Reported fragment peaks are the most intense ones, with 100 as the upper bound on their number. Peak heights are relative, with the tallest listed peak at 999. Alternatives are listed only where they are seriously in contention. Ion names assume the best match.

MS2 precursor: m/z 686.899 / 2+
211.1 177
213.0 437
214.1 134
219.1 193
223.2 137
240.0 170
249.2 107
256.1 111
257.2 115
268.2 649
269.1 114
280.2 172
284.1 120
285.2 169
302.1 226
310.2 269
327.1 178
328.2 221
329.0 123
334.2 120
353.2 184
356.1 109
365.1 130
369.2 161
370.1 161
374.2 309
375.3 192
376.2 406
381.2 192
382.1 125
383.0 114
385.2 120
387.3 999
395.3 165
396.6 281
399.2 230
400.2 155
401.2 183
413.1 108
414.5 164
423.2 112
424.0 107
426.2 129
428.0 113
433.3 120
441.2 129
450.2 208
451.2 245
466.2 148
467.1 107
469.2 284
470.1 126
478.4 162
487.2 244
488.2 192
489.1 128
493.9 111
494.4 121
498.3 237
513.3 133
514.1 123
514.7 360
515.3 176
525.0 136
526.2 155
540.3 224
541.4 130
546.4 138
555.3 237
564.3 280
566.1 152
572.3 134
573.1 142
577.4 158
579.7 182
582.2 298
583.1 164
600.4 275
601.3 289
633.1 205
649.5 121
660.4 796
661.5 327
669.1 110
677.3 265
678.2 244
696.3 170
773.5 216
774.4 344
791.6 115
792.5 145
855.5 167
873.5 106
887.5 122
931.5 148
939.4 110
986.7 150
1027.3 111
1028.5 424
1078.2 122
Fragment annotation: {"213.0": "b_2", "219.1": "y_2", "376.2": "b_3", "387.3": "y_4", "546.4": "b_5", "677.3": "b_6", "696.3": "y_7", "774.4": "b_7", "887.5": "b_8", "986.7": "b_9"}
Peptide candidates:
* IVYIGMPLVPAVT [moderate, 80%]

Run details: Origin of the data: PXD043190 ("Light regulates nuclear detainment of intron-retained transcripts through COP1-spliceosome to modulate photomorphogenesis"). The sample was taken from Arabidopsis thaliana. Recorded for this sample: genotype: DCS5 overexpression (YFP tag); treatment: immunoprecipitation bait DCS5 (YFP tag). Protease used: trypsin. Spectra from Orbitrap Fusion, fragmentation method HCD. MS2 resolution: low (0.5 m/z tolerance).